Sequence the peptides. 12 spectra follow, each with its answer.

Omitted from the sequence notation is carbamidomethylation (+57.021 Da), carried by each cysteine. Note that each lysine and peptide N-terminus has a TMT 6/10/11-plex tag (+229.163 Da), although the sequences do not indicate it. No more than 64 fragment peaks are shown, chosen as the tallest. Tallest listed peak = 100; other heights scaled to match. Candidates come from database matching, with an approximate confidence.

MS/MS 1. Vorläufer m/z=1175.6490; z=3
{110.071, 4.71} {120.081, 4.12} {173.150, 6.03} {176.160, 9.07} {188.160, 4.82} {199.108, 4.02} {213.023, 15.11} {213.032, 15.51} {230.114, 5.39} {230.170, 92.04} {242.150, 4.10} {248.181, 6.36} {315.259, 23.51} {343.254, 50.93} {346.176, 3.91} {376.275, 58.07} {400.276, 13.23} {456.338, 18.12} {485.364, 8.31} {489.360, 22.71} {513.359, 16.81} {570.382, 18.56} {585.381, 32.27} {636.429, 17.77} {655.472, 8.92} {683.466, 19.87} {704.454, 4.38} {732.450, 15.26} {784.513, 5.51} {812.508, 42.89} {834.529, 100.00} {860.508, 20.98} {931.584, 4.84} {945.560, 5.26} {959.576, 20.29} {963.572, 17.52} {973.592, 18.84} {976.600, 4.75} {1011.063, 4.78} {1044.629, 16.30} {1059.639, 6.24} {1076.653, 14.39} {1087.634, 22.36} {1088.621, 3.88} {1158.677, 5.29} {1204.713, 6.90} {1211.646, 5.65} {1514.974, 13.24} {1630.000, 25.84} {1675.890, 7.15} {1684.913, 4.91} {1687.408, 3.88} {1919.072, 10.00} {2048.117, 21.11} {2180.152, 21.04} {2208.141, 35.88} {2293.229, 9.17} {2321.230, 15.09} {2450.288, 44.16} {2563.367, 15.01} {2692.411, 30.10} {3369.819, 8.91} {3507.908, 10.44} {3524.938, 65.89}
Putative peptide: LLEFQLALKDCEECIQLEPTFIK [0.99]
Modified residues: only the fixed ones
Monoisotopic mass: 3523.9279 Da
Bond coverage: 19 of 22
Neutral mass: 3523.925 Da
Fragment ions:
* 120.081 = imm(F)
* 199.108 = internal PT
* 230.170 = whole tag
* 242.150 = internal QL
* 315.259 = a1
* 343.254 = b1
* 346.176 = internal PTF
* 376.275 = y1
* 456.338 = b2
* 489.360 = y2
* 585.381 = b3
* 636.429 = y3
* 655.472 = internal LALK
* 704.454 = a4
* 732.450 = b4
* 834.529 = y5
* 860.508 = b5
* 945.560 = y6-H2O
* 963.572 = y6
* 973.592 = b6
* 1044.629 = b7
* 1076.653 = y7
* 1204.713 = y8
* 1514.974 = b9
* 1630.000 = b10
* 1919.072 = b12
* 2048.117 = b13
* 2180.152 = a14
* 2208.141 = b14
* 2293.229 = a15
* 2321.230 = b15
* 3524.938 = prec

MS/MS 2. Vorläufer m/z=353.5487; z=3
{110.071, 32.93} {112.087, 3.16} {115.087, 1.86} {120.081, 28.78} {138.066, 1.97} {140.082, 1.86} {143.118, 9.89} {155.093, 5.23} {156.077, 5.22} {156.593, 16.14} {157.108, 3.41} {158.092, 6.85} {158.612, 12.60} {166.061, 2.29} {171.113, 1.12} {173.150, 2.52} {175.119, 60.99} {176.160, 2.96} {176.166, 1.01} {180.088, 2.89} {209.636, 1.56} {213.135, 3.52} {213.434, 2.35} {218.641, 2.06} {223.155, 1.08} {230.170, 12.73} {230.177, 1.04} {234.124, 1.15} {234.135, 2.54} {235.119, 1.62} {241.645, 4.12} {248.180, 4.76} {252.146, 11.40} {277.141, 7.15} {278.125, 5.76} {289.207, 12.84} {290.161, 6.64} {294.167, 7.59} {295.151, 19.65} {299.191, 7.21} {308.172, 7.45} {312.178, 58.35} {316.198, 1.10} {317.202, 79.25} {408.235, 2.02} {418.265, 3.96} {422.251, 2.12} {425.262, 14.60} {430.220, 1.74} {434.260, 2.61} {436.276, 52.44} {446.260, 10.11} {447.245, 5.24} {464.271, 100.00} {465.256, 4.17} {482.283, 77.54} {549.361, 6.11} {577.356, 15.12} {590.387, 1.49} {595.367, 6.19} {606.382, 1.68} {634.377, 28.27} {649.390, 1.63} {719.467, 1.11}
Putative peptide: SFLGIHR [0.99]
Modified residues: only the fixed ones
Monoisotopic mass: 1057.6236 Da
Bond coverage: 6 of 6
Neutral mass: 1057.624 Da
Fragment ions:
* 110.071 = imm(H)
* 112.087 = imm(R-NH3)
* 120.081 = imm(F)
* 143.118 = internal LG-CO
* 156.593 = y2²⁺
* 157.108 = y1-H2O
* 158.092 = y1-NH3
* 171.113 = internal LG
* 175.119 = y1
* 213.135 = y3²⁺
* 230.170 = whole tag
* 241.645 = y4²⁺
* 289.207 = a1
* 294.167 = y2-H2O
* 295.151 = y2-NH3
* 308.172 = internal GIH
* 312.178 = y2
* 317.202 = b1
* 408.235 = y3-NH3
* 425.262 = y3
* 436.276 = a2
* 446.260 = b2-H2O
* 464.271 = b2
* 465.256 = y4-NH3
* 482.283 = y4
* 549.361 = a3
* 577.356 = b3
* 595.367 = y5
* 606.382 = a4
* 634.377 = b4

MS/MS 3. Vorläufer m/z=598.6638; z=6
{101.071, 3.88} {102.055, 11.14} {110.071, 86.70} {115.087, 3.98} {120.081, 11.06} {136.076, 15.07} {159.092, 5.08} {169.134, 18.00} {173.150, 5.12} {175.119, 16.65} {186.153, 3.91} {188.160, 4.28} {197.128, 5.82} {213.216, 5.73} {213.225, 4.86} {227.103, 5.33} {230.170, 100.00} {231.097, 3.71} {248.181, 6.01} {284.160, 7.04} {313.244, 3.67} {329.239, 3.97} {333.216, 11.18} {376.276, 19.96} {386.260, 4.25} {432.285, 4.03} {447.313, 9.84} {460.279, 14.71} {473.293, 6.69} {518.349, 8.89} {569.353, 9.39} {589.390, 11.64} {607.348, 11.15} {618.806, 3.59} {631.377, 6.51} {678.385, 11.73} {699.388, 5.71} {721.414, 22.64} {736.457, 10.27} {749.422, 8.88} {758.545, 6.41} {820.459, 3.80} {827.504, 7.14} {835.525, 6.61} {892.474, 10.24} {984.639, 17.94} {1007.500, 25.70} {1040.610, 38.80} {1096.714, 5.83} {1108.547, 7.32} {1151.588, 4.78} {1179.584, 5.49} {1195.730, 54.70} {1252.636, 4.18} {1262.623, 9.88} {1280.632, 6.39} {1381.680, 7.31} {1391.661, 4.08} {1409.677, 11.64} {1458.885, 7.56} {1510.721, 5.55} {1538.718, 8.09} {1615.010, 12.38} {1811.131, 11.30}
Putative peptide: VYREDDTATEETHPVSWKPEIIKR [0.99]
Modified residues: only the fixed ones
Monoisotopic mass: 3585.9400 Da
Bond coverage: 13 of 23
Neutral mass: 3585.939 Da
Fragment ions:
* 102.055 = imm(E)
* 110.071 = imm(H)
* 136.076 = imm(Y)
* 159.092 = imm(W)
* 175.119 = y1
* 230.170 = whole tag
* 284.160 = internal PVS
* 329.239 = b1
* 631.377 = b3-NH3
* 758.545 = y4
* 892.474 = b5
* 984.639 = y6
* 1007.500 = b6
* 1108.547 = b7
* 1151.588 = a8
* 1179.584 = b8
* 1252.636 = a9
* 1262.623 = b9-H2O
* 1280.632 = b9
* 1381.680 = a10
* 1391.661 = b10-H2O
* 1409.677 = b10
* 1510.721 = a11
* 1538.718 = b11
* 1615.010 = y9
* 1811.131 = y11

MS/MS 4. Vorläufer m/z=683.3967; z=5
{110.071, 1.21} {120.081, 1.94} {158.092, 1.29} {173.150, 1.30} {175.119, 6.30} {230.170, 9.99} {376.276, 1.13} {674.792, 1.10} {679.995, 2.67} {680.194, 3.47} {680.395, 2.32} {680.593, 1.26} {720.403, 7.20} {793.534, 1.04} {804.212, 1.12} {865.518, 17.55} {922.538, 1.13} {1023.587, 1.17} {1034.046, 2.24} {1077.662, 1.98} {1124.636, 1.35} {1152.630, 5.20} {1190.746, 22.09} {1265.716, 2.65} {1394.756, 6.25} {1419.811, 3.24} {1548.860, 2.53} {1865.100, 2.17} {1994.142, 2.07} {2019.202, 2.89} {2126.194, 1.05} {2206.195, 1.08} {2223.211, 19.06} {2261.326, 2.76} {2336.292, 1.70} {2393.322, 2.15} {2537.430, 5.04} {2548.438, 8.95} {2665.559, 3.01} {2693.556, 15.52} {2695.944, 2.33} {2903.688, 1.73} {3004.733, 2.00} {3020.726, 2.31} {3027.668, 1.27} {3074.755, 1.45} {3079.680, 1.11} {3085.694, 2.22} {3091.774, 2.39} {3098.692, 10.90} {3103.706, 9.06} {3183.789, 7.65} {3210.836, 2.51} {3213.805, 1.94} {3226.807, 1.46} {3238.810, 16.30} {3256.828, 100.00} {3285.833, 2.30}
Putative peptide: YKDGTELELKENDIKPLTSFR [0.99]
Modified residues: only the fixed ones
Monoisotopic mass: 3411.9425 Da
Bond coverage: 16 of 20
Neutral mass: 3411.947 Da
Fragment ions:
* 120.081 = imm(F)
* 158.092 = y1-NH3
* 175.119 = y1
* 230.170 = whole tag
* 679.995 = prec-NH3⁵⁺
* 680.194 = prec-NH3⁵⁺ 13C
* 680.395 = prec-NH3⁵⁺ 13C2
* 680.593 = prec-NH3⁵⁺ 13C3
* 720.403 = y6
* 865.518 = b3
* 922.538 = b4
* 1023.587 = b5
* 1077.662 = y7
* 1124.636 = a6
* 1152.630 = b6
* 1190.746 = y8
* 1265.716 = b7
* 1394.756 = b8
* 1419.811 = y10
* 1548.860 = y11
* 1865.100 = b10
* 1994.142 = b11
* 2019.202 = y13
* 2206.195 = b13-NH3
* 2223.211 = b13
* 2261.326 = y15
* 2336.292 = b14
* 2548.438 = y18
* 2665.559 = a15
* 2693.556 = b15
* 2903.688 = b17
* 3004.733 = b18
* 3020.726 = y20
* 3074.755 = b19-NH3
* 3091.774 = b19

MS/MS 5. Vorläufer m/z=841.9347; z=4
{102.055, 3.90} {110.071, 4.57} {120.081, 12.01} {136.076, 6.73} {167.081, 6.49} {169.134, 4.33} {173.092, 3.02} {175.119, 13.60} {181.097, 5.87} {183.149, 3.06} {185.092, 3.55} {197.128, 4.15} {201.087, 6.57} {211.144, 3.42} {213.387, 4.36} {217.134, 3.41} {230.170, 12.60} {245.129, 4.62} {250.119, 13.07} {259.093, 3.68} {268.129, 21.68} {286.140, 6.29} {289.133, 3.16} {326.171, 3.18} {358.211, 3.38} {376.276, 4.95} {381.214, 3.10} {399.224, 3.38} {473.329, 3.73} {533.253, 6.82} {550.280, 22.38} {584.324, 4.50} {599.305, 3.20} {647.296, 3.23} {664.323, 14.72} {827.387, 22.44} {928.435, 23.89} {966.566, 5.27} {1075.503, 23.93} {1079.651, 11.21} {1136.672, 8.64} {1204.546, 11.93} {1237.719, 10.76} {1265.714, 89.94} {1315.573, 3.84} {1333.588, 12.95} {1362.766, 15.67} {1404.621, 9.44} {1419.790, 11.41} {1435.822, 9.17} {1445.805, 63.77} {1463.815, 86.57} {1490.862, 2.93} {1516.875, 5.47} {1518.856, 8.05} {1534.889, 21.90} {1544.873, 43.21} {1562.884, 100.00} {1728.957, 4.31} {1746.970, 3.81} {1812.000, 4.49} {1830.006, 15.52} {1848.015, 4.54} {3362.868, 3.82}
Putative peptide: EKYSIGEPTVPSTLAEEFTYNPFMR [0.99]
Modified residues: only the fixed ones
Monoisotopic mass: 3363.7103 Da
Bond coverage: 18 of 24
Neutral mass: 3363.710 Da
Fragment ions:
* 102.055 = imm(E)
* 120.081 = imm(F)
* 136.076 = imm(Y)
* 167.081 = internal PS-H2O
* 169.134 = internal VP-CO
* 173.092 = internal AE-CO
* 175.119 = y1
* 185.092 = internal PS
* 197.128 = internal VP
* 201.087 = internal AE
* 217.134 = internal PF-CO
* 230.170 = whole tag
* 245.129 = internal PF
* 259.093 = internal EE
* 268.129 = internal PST-H2O
* 286.140 = internal PST
* 289.133 = y2-NH3
* 399.224 = internal PSTL
* 533.253 = y4-NH3
* 550.280 = y4
* 599.305 = internal PSTLAE
* 647.296 = y5-NH3
* 664.323 = y5
* 827.387 = y6
* 928.435 = y7
* 966.566 = b4
* 1075.503 = y8
* 1079.651 = b5
* 1136.672 = b6
* 1204.546 = y9
* 1237.719 = a7
* 1265.714 = b7
* 1315.573 = y10-H2O
* 1333.588 = y10
* 1362.766 = b8
* 1404.621 = y11
* 1435.822 = a9
* 1445.805 = b9-H2O
* 1463.815 = b9
* 1534.889 = a10
* 1544.873 = b10-H2O
* 1562.884 = b10
* 1728.957 = b12-H2O
* 1746.970 = b12
* 1830.006 = b13-H2O
* 1848.015 = b13

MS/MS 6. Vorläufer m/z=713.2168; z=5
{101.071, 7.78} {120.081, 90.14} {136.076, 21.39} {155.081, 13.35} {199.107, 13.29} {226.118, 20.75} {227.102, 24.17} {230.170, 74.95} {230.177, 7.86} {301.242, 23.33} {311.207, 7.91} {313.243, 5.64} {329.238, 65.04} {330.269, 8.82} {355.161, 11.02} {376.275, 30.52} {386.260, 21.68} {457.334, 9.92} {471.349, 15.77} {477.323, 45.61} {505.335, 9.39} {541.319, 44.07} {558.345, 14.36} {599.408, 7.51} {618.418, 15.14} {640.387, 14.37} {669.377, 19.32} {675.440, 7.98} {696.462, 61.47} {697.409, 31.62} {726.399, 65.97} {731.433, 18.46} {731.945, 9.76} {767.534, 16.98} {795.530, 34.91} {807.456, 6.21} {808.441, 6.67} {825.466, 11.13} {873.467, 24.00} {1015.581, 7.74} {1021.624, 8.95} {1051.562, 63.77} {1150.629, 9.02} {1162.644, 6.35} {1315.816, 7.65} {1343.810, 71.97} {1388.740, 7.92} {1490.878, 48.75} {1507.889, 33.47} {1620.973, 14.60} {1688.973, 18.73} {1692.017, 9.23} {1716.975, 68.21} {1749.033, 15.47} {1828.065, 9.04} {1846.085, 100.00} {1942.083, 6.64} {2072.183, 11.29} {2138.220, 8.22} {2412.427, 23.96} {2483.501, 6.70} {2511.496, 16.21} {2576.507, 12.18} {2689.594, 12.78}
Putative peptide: VPDQGFIKFPEPGAIKVPEQGYTK [0.99]
Modified residues: only the fixed ones
Monoisotopic mass: 3561.0418 Da
Bond coverage: 20 of 23
Neutral mass: 3561.048 Da
Fragment ions:
* 101.071 = imm(Q)
* 120.081 = imm(F)
* 136.076 = imm(Y)
* 155.081 = internal PG
* 199.107 = internal PE-CO
* 226.118 = internal PGA
* 227.102 = internal PE
* 230.170 = whole tag
* 301.242 = a1
* 329.238 = b1
* 355.161 = internal PEQ
* 376.275 = y1
* 457.334 = internal KV
* 471.349 = internal IK
* 477.323 = y2
* 505.335 = internal KF
* 541.319 = b3
* 599.408 = internal GAIK
* 618.418 = internal FIK
* 640.387 = y3
* 669.377 = b4
* 675.440 = internal GFIK
* 696.462 = internal PGAIK
* 697.409 = y4
* 726.399 = b5
* 731.433 = internal KFPE
* 795.530 = internal PGAIKV
* 807.456 = y5-H2O
* 808.441 = y5-NH3
* 825.466 = y5
* 873.467 = b6
* 1051.562 = y7
* 1150.629 = y8
* 1315.816 = a8
* 1343.810 = b8
* 1490.878 = b9
* 1507.889 = y9
* 1620.973 = y10
* 1688.973 = a11
* 1692.017 = y11
* 1716.975 = b11
* 1749.033 = y12
* 1828.065 = y13-H2O
* 1846.085 = y13
* 1942.083 = b14
* 2072.183 = y15
* 2412.427 = b16
* 2483.501 = a17
* 2511.496 = b17
* 2576.507 = y17
* 2689.594 = y18

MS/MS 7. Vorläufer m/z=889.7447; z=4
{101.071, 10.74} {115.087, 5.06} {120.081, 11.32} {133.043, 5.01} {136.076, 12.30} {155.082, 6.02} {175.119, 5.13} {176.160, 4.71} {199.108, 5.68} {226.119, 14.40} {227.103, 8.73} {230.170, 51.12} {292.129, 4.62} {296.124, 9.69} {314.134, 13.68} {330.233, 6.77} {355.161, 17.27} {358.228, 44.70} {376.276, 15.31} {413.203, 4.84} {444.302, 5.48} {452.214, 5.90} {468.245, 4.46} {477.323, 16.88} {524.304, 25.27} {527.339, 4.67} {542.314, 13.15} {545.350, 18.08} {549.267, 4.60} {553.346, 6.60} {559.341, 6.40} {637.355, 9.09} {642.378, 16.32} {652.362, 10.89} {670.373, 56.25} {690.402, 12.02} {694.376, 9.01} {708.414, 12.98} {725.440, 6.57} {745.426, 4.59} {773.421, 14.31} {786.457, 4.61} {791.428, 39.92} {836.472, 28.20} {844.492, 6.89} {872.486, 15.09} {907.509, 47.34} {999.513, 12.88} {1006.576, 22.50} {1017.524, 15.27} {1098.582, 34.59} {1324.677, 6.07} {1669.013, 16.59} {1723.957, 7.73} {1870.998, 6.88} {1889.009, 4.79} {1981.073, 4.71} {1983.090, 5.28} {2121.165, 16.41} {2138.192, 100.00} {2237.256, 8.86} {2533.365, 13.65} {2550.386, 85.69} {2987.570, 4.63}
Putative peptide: TITYQAVPSEVPNEEPKVATAYRPPALR [0.90]
Modified residues: only the fixed ones
Monoisotopic mass: 3554.9503 Da
Bond coverage: 11 of 27
Neutral mass: 3554.950 Da
Fragment ions:
* 101.071 = imm(Q)
* 136.076 = imm(Y)
* 175.119 = y1
* 199.108 = internal EP-CO
* 227.103 = internal EP
* 230.170 = whole tag
* 292.129 = internal YQ
* 296.124 = internal PSE-H2O
* 314.134 = internal PSE
* 413.203 = internal VPSE
* 444.302 = b2
* 527.339 = b3-H2O
* 545.350 = b3
* 553.346 = y5
* 690.402 = b4-H2O
* 708.414 = b4
* 836.472 = b5
* 907.509 = b6
* 1006.576 = b7
* 1669.013 = y13
* 2121.165 = y17-NH3
* 2138.192 = y17
* 2237.256 = y18
* 2533.365 = y21-NH3
* 2550.386 = y21

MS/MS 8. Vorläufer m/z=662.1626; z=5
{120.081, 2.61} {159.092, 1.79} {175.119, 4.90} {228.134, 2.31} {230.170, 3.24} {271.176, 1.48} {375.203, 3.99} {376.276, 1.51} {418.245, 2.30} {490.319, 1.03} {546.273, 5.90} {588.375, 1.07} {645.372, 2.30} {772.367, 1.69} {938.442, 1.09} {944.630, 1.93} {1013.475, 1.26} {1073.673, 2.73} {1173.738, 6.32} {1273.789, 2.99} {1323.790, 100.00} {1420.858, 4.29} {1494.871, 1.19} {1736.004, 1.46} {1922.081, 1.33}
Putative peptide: GGSDPETTGIQIWSEVFTVEKPGGK [0.90]
Modified residues: only the fixed ones
Monoisotopic mass: 3305.7752 Da
Bond coverage: 10 of 24
Neutral mass: 3305.777 Da
Fragment ions:
* 120.081 = imm(F)
* 159.092 = imm(W)
* 230.170 = whole tag
* 376.276 = y1
* 490.319 = y3
* 546.273 = b4
* 772.367 = b6
* 944.630 = y5
* 1013.475 = b9-H2O
* 1073.673 = y6
* 1273.789 = y8
* 1420.858 = y9
* 1736.004 = y12
* 1922.081 = y13

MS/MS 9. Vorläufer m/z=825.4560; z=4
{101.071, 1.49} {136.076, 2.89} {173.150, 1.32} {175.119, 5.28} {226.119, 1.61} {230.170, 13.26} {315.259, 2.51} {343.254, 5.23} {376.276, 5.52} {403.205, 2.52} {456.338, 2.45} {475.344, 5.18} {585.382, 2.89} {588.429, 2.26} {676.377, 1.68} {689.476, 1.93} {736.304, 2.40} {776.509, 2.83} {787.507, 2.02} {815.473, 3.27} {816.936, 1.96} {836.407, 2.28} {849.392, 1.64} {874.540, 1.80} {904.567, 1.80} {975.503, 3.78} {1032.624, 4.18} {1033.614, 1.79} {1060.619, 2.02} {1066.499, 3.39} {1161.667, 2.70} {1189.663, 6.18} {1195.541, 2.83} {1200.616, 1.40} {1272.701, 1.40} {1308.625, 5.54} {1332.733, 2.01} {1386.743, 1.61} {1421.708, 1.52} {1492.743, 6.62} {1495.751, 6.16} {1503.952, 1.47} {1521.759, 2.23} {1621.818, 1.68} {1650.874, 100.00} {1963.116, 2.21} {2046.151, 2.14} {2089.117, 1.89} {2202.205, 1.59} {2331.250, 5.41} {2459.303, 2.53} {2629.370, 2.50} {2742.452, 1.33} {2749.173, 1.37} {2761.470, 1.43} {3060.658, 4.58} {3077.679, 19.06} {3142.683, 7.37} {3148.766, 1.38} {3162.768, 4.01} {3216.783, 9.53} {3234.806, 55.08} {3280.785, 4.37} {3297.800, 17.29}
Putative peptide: AKESWEM[+15.9949]NSEEKLEQSTIVK [0.90]
Modified residues: oxidation on M7
Monoisotopic mass: 3297.7938 Da
Bond coverage: 13 of 19
Neutral mass: 3297.795 Da
Fragment ions:
* 101.071 = imm(Q)
* 230.170 = whole tag
* 376.276 = y1
* 475.344 = y2
* 588.429 = y3
* 689.476 = y4
* 776.509 = y5
* 787.507 = b3
* 874.540 = b4
* 904.567 = y6
* 1032.624 = a5
* 1033.614 = y7
* 1060.619 = b5
* 1161.667 = a6
* 1189.663 = b6
* 1272.701 = b7-CH4SO
* 1386.743 = b8-CH4SO
* 1503.952 = y9
* 1963.116 = y13
* 2046.151 = y14-CH4SO
* 2089.117 = b12-CH4SO
* 2202.205 = b13-CH4SO
* 2331.250 = b14-CH4SO
* 2459.303 = b15-CH4SO

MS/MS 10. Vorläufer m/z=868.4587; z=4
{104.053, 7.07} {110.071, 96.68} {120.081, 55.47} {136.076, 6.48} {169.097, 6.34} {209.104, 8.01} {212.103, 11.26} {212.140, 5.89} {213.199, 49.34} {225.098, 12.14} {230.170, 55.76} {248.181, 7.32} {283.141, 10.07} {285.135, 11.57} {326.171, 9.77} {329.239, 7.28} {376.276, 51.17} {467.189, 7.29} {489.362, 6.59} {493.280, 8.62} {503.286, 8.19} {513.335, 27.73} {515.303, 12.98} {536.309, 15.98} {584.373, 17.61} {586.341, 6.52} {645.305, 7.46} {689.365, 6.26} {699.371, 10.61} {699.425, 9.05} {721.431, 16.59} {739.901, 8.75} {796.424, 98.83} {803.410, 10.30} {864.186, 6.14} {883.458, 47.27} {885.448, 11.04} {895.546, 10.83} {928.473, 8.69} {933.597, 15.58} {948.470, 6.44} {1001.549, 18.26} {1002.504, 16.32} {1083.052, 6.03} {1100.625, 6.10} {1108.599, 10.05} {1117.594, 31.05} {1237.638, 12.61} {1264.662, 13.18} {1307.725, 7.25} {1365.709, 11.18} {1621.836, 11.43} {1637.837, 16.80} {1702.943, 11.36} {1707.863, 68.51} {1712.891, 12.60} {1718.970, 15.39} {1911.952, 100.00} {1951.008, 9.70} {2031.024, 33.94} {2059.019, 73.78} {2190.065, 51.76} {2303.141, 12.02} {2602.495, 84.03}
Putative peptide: VADALTNAVAHVDDM[+15.9949]PNALSALSDLHAHK [0.90]
Modified residues: oxidation on M15
Monoisotopic mass: 3469.8029 Da
Bond coverage: 11 of 28
Neutral mass: 3469.806 Da
Fragment ions:
* 104.053 = imm(M)
* 110.071 = imm(H)
* 230.170 = whole tag
* 283.141 = internal PNA
* 329.239 = b1
* 376.276 = y1
* 467.189 = internal HVDD
* 513.335 = y2
* 515.303 = b3
* 584.373 = y3
* 586.341 = b4
* 699.425 = b5
* 721.431 = y4
* 1307.725 = y10
* 1621.836 = b14
* 1702.943 = y14

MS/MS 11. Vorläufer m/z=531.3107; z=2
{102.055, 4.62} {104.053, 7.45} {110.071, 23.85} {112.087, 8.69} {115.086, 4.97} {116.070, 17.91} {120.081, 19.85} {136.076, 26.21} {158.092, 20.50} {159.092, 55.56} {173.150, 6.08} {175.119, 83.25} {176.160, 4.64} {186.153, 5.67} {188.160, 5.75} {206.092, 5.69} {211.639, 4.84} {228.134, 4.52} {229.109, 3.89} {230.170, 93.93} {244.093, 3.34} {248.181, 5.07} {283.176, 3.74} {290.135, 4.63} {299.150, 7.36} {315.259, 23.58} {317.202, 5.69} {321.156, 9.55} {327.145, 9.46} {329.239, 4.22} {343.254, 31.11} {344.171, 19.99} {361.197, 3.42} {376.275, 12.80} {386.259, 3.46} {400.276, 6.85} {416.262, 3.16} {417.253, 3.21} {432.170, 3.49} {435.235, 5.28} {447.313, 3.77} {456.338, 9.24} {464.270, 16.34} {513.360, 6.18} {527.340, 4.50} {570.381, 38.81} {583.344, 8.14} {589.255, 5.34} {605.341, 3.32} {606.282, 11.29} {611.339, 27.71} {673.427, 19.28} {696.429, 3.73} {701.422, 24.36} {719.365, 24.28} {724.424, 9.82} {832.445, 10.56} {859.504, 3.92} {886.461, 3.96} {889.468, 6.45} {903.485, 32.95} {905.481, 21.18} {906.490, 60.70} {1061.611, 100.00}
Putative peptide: IIGGMWR [0.98]
Modified residues: only the fixed ones
Monoisotopic mass: 1060.6055 Da
Bond coverage: 6 of 6
Neutral mass: 1060.607 Da
Fragment ions:
* 104.053 = imm(M)
* 112.087 = imm(R-NH3)
* 158.092 = y1-NH3
* 159.092 = imm(W)
* 175.119 = y1
* 228.134 = internal IGG
* 230.170 = whole tag
* 315.259 = a1
* 343.254 = b1
* 344.171 = y2-NH3
* 361.197 = y2
* 432.170 = internal GGMW
* 456.338 = b2
* 513.360 = b3
* 570.381 = b4
* 589.255 = y5-NH3
* 606.282 = y5
* 673.427 = a5
* 701.422 = b5
* 719.365 = y6
* 1061.611 = prec

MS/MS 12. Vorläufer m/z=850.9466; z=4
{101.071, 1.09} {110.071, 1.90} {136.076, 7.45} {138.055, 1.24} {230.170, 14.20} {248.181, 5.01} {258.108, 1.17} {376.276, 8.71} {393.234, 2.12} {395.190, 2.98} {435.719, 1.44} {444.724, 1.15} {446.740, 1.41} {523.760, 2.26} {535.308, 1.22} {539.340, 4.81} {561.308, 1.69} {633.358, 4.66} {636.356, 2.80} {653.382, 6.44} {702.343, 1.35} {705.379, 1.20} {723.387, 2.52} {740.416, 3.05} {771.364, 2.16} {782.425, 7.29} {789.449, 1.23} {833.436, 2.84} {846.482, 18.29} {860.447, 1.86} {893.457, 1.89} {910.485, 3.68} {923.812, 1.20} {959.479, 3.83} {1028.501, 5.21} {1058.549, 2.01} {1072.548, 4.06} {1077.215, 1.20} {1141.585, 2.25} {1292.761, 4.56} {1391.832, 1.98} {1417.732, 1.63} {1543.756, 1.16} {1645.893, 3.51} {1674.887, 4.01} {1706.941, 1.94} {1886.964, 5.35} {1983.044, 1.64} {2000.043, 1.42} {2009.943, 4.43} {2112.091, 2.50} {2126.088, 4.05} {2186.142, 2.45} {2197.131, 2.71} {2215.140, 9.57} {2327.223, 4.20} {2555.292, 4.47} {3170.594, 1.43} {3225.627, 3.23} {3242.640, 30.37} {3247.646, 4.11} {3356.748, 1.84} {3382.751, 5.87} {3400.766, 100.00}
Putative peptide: TTEINFKVGEEFEEQTVDGRPCK [0.90]
Modified residues: only the fixed ones
Monoisotopic mass: 3399.7589 Da
Bond coverage: 9 of 22
Neutral mass: 3399.757 Da
Fragment ions:
* 101.071 = imm(Q)
* 230.170 = whole tag
* 376.276 = y1
* 561.308 = b3
* 633.358 = y3
* 846.482 = y5
* 1292.761 = b7
* 1391.832 = b8
* 1706.941 = b11
* 1983.044 = b13
* 2009.943 = y15
* 2112.091 = b14
* 2555.292 = b18
* 3400.766 = prec

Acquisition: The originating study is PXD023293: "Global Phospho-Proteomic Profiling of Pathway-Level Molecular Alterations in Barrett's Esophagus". Sample origin: Homo sapiens. Pilot study mapping proteome and phosphoproteome changes in Barrett's esophagus lesions versus paired adjacent normal squamous tissue and biopsies from non-Barrett's patients. Two cohorts of ten biopsies each (discovery, deeply fractionated; validation, shallow) were TMT-multiplexed, with phosphopeptide enrichment. Cleaved with trypsin. The instrument used was Q Exactive HF-X. Fragment m/z values are singly charged equivalents where a charge could be assigned, and as recorded otherwise.